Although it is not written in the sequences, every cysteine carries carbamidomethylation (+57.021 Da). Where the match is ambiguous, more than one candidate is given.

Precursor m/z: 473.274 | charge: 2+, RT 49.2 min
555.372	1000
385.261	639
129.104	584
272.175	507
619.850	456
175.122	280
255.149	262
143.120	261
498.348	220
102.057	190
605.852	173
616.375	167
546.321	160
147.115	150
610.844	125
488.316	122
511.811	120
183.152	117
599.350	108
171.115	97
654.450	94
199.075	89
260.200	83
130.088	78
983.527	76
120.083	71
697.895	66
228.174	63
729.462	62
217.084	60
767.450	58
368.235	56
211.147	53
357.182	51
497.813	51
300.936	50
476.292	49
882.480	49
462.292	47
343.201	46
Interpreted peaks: 147.115 = y1+ +K, 260.200 = y2+ +I, 488.316 = y4+ +DL, 616.375 = y5+ +Q, 729.462 = y6+ +I, 217.084 = b2+ +ES, 129.104 = y1-H2O+, 130.088 = y1-NH3+, 599.350 = y5-NH3+, 199.075 = b2-H2O+, 102.057 = a1+
Possible peptides:
- ESIQDLIK | 99%
Modifications: none
Formula: C41H72N10O15
Theoretical neutral mass: 944.5179 Da
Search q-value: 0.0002
Protein match: Uncharacterized protein (CNY62_02905, A0A291BW23)
Protein's organism: Brochothrix thermosphacta
Observed mass: 944.533 Da
Residues whose order the peaks leave open: E1-S2, D5-L6
Another precursor seems to contribute: KVDEIRPLASEVGILPR, charge 4, m/z 473.79; its peaks: 175.122 = y1+, 228.174 = b2+, 272.175 = y2+, 343.201 = b3+, 385.261 = y3+, 498.348 = y4+, 555.372 = y5+

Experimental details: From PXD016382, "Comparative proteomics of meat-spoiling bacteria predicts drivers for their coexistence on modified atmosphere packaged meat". Sample details: material: bacterial cells; medium: meat simulation medium; time: exponential growth phase. The peptides result from digestion with trypsin. Instrument = Q Exactive HF-X; fragmentation = HCD.